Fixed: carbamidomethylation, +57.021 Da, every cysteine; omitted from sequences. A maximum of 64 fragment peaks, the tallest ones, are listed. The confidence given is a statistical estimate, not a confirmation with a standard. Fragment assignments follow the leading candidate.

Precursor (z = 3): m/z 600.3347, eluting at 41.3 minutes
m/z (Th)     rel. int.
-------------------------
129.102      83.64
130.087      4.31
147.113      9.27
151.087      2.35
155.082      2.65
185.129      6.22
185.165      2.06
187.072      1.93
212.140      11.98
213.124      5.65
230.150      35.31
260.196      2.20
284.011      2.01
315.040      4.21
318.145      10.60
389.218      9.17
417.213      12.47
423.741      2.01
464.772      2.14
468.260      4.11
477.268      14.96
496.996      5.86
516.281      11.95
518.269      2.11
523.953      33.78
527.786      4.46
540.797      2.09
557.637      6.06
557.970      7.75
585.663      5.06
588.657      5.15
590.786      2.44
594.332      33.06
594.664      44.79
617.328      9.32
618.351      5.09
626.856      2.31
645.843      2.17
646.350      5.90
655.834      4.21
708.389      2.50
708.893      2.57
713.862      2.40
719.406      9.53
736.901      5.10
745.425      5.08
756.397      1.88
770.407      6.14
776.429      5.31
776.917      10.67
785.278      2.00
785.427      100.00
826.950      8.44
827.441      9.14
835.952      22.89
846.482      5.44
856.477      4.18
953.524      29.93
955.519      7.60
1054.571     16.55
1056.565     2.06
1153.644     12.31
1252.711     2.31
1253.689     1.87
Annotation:
| m/z | ion |
|---|---|
| 147.113 | y1+ +K |
| 260.196 | y2+ +L |
| 719.406 | y6+ |
| 856.477 | y7+ +H |
| 953.524 | y8+ +P |
| 477.268 | y8++ |
| 1054.571 | y9+ +T |
| 527.786 | y9++ |
| 1153.644 | y10+ +V |
| 1252.711 | y11+ +V |
| 626.856 | y11++ |
| 708.389 | y12++ +Y |
| 736.901 | y13++ +G |
| 785.427 | y14++ +P |
| 523.953 | y14+++ |
| 835.952 | y15++ +T |
| 557.637 | y15+++ |
| 230.150 | b2+ +KT |
| 646.350 | b6+ |
| 745.425 | b7+ +V |
| 846.482 | b8+ +T |
| 423.741 | b8++ |
| 540.797 | b10++ +PH |
| 713.862 | b13++ +TMN |
| 770.407 | b14++ +L |
| 826.950 | b15++ +L |
| 129.102 | y1-H2O+ |
| 130.087 | y1-NH3+ |
| 468.260 | y8-H2O++ |
| 618.351 | y11-NH3++ |
| 776.429 | y14-H2O++ |
| 776.917 | y14-NH3++ |
| 827.441 | y15-NH3++ |
| 212.140 | b2-H2O+ |
| 213.124 | b2-NH3+ |
| 594.332 | p-H2O+++ |
| 594.664 | p-NH3+++ |
| 155.082 | int. PG |
| 318.145 | int. PGY |
| 417.213 | int. PGYV |
| 516.281 | int. PGYVV |
| 617.328 | int. PGYVVT |
| 557.970 | y15+++ iso1 |
| 708.893 | y12++ iso1 |
Putative IDs:
- KTPGYVVTPHTMNLLK [99%]
Precursor error: +0.6 ppm; Share of listed intensity explained: 90%; Source protein: Glutamine--tRNA ligase (QARS1, P47897); Species: Homo sapiens; Residues whose order the peaks leave open: T11-N13

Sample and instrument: The sample is from Homo sapiens. Spectra were acquired by HCD fragmentation.